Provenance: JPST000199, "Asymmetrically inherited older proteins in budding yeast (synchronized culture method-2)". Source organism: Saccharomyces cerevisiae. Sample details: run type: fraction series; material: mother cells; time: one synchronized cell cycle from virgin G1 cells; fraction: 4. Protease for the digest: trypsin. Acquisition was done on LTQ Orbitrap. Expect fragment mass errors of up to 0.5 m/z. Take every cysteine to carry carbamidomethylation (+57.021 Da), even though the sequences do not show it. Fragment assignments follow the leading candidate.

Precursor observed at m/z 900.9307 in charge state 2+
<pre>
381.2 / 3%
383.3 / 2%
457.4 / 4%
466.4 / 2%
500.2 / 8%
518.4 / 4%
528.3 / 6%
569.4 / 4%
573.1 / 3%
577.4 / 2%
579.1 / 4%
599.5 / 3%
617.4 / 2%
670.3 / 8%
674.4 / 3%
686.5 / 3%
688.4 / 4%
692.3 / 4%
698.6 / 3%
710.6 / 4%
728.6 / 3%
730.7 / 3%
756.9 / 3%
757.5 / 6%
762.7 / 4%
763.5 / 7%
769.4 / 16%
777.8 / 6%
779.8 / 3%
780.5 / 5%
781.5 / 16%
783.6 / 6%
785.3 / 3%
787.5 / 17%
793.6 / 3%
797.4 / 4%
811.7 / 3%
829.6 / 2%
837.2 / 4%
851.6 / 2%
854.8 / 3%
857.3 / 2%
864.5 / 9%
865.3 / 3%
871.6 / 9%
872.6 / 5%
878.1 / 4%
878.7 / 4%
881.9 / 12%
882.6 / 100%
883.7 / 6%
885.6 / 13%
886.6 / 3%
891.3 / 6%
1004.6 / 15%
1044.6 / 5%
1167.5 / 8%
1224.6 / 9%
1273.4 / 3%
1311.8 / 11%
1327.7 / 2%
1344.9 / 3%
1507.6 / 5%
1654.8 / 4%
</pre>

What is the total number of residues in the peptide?
Peptide length = 15 residues.

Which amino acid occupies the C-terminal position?
Lysine, written K.

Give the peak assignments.
- b5, 577.4
- b6-NH3, 617.4
- y6, 763.5
- b7, 797.4
- y14++, 851.6
- a8, 882.6
- y8, 1004.6
- y10, 1224.6
- y11, 1311.8

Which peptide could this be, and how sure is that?
VFNESGYLQNDAYFK(+6.02)
Confidence: 0.99